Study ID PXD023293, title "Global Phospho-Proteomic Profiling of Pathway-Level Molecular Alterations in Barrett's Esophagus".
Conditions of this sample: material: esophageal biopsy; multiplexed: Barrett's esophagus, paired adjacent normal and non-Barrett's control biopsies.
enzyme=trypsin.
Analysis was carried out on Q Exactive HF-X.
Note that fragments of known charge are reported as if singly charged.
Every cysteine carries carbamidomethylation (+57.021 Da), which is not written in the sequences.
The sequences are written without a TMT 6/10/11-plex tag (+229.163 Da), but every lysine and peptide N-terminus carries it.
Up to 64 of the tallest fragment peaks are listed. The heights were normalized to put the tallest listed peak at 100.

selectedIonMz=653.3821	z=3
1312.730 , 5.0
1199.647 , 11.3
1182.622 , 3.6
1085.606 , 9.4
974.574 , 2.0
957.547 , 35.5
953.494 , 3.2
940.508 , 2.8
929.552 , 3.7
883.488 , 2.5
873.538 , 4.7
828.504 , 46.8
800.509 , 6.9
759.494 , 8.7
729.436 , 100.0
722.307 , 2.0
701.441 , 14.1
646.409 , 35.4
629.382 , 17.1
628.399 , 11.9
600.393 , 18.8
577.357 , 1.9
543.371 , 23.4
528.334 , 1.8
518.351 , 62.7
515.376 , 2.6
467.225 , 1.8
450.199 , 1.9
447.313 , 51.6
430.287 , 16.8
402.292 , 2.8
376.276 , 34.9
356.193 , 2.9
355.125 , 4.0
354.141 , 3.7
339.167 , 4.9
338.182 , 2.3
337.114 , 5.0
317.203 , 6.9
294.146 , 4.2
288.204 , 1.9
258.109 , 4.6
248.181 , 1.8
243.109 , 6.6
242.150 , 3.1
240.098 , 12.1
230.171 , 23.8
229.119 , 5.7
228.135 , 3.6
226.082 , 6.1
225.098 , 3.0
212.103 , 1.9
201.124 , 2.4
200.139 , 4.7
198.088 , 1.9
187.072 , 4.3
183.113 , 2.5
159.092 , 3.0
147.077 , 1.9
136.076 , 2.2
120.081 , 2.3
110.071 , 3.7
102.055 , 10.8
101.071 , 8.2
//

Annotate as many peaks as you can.
101.071 (Imm-Q); 102.055 (Imm-E); 187.072 (int. GE); 200.139 (int. NL-CO); 201.124 (int. EV-CO); 228.135 (int. NL); 229.119 (int. EV); 230.171 (whole tag); 240.098 (int. EQ-H2O); 242.150 (int. LQ); 243.109 (int. QN); 258.109 (int. EQ); 317.203 (b1); 356.193 (int. QNL); 376.276 (y1); 402.292 (a2); 430.287 (b2); 447.313 (y2); 515.376 (a3); 518.351 (y3); 543.371 (b3); 600.393 (b4); 628.399 (y4-H2O); 629.382 (y4-NH3); 646.409 (y4); 701.441 (a5); 729.436 (b5); 759.494 (y5); 800.509 (a6); 828.504 (b6); 873.538 (y6); 929.552 (a7); 957.547 (b7); 1085.606 (b8); 1182.622 (b9-NH3); 1199.647 (b9); 1312.730 (b10)

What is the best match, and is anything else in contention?
SLLGEVEQNLQAAK [high]

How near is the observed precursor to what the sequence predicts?
The expected m/z is 653.3823, making the error -0.3 ppm.

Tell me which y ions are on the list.
y1, y2, y3, y4, y5 and y6.

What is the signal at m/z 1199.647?
That's b9 at m/z 1199.647, in other words the first 9 residues (SLLGEVEQN), charge 1+.